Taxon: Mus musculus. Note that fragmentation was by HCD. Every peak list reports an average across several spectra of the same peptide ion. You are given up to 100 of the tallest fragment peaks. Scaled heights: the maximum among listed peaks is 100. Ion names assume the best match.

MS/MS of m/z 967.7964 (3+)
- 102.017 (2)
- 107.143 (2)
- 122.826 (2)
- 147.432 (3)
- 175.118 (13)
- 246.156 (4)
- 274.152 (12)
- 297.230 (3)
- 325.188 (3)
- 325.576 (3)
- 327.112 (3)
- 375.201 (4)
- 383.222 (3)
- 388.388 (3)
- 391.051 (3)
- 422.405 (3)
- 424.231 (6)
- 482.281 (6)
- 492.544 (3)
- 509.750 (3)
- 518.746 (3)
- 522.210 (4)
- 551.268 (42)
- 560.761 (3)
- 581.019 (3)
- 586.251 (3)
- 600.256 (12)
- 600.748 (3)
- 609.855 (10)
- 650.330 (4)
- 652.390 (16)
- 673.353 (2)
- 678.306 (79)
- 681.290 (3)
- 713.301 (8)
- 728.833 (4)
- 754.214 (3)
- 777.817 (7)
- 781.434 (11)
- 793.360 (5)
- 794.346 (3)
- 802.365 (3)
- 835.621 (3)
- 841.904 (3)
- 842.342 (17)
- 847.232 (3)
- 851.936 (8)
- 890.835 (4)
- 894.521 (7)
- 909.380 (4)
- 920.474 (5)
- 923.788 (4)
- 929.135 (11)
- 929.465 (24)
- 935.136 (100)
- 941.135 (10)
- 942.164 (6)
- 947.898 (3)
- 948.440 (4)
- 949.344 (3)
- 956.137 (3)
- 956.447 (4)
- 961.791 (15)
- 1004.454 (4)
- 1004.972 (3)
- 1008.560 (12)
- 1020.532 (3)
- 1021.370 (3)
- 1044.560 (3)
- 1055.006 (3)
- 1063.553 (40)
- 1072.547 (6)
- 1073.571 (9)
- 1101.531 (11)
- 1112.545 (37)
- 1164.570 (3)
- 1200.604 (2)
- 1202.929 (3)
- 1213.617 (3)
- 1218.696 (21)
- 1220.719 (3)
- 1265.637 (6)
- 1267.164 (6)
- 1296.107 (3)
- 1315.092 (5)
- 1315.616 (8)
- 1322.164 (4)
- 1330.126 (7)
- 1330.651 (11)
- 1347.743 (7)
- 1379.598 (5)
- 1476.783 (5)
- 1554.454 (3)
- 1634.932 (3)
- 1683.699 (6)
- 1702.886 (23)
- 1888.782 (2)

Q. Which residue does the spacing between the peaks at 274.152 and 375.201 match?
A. A residue mass of 101.048, that of threonine (T), matches the observed gap of 101.049.

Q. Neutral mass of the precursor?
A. Mass (neutral) 2900.367 Da, computed as (m/z − 1.00728) × 3.

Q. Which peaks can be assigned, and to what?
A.
y1: 175.118
a1: 246.156
b1: 274.152
int(PLN): 325.188
b2: 375.201
y3: 383.222
y4: 482.281
b8^2+: 509.750
int(PSRT(ph)): 522.210
b9-H3PO4^2+: 551.268
b9^2+: 600.256
b9^2+ isotope: 600.748
y11^2+: 609.855
y6: 652.390
b5: 678.306
b11^2+: 713.301
b12-H3PO4^2+: 728.833
b12^2+: 777.817
y7: 781.434
b13-H3PO4^2+: 793.360
b14-H3PO4^2+: 841.904
b13^2+: 842.342
y15^2+: 851.936
y8: 894.521
prec-H3PO4^3+: 935.136
prec-H2O^3+: 961.791
b16^2+: 1004.454
b16^2+ isotope: 1004.972
y9: 1008.560
y18-H2O^2+: 1055.006
y19-H3PO4^2+: 1063.553
b9-H3PO4: 1101.531
y19^2+: 1112.545
y21-H3PO4^2+: 1164.570
y11: 1218.696
y23-H3PO4^2+: 1265.637
y12: 1347.743
y13: 1476.783
b13: 1683.699
y15: 1702.886

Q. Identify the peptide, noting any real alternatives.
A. (itraq4)-ETTSDPSRT(ph)PEEEPLNLEGLVAHR
Assignment confidence: secure, 98%